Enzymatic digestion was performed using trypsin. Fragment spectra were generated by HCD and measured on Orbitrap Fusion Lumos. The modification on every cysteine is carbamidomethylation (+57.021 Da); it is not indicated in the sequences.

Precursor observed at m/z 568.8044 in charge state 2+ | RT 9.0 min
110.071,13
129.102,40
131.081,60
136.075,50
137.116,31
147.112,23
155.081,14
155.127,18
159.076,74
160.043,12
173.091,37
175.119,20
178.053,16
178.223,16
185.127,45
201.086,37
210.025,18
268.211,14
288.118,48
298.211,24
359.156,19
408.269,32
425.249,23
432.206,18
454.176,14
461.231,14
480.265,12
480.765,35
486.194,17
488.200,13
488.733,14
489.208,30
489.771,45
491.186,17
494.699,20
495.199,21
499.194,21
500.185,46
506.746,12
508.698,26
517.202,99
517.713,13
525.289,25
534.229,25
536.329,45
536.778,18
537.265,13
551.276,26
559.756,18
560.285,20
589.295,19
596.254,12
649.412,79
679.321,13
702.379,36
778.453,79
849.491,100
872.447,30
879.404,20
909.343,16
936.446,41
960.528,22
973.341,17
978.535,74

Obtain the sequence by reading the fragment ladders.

Precursor record: m/z 568.8044 | charge 2+ | neutral mass 1135.594 Da.

Stepping through the y ions from the C-terminus, beginning from water plus a proton (19.018):
y1 185.127: +166.109 = R(+10.01)
y 408.269: +223.142 = a stretch that the mass alone does not identify
y 536.329: +128.060 = Q
y 649.412: +113.083 = L/I
y 778.453: +129.041 = E
y 849.491: +71.038 = A
y 978.535: +129.044 = E
Going from the last y ion to the whole peptide (MH+): 158.07 = maybe A + S, or G + T; order not shown

b ions read from the N-terminal end; the starting point is a proton (1.007):
b2 159.076: +158.069 = maybe A + S, or G + T; order not shown
b3 288.118: +129.042 = E
b4 359.156: +71.038 = A
b5 488.200: +129.044 = E

The steps fix <158.069>EAELQ<223.142>R(+10.01), where a mass stands for residues that they leave open. Any L could be I.

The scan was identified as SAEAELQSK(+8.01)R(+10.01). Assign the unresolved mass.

158.069: SA, 158.069 by calculation
223.142: SK(+8.01), 223.141 by calculation
The peptide's calculated mass is 1135.595 Da.

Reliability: high
Peak labels: 849.491 is y7 | 649.412 is y5 | 778.453 is y6 | 978.535 is y8 | 159.076 is b2 | 131.081 is a2 | 288.118 is b3 | 489.771 is y8^2 | 536.329 is y4 | 185.127 is y1 | 173.091 is int. AE-28 | 201.086 is int. AE | 480.765 is y8-18^2 | 408.269 is y3 | 525.289 is y9^2 | 425.249 is y7^2 | 960.528 is y8-18 | 359.156 is b4 | 488.200 is b5